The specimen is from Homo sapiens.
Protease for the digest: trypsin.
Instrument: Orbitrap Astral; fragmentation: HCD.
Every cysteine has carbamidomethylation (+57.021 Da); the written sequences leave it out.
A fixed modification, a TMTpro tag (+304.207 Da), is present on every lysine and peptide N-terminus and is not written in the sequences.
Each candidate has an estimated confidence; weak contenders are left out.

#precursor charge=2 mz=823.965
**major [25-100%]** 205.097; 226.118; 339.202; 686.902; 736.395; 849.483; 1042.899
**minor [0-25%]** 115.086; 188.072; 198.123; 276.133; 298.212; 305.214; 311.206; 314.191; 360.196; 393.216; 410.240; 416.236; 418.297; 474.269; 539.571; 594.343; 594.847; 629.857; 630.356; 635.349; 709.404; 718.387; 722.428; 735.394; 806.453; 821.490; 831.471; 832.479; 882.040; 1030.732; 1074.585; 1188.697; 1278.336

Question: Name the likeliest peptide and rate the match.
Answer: LGCTLPQLAIAW 99%

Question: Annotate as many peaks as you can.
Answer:
y1: 205.10
y2: 276.13
LAI internal: 298.21
cleaved tag: 305.21
LPQ internal: 339.20
PQLA internal: 410.24
b1: 418.30
b3: 635.35
b4-H2O: 718.39
b4: 736.40
a5: 821.49
b5-H2O: 831.47
b5: 849.48
b7: 1074.59

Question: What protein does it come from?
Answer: Voltage-gated potassium channel subunit beta-2 (KCNAB2, Q13303), residues 299 to 310.

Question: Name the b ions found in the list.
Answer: b1, b3, b4, b5 and b7.

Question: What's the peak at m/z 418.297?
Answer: m/z 418.297 is b1: the first residue (L), charge 1+.

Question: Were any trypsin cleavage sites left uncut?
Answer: None present.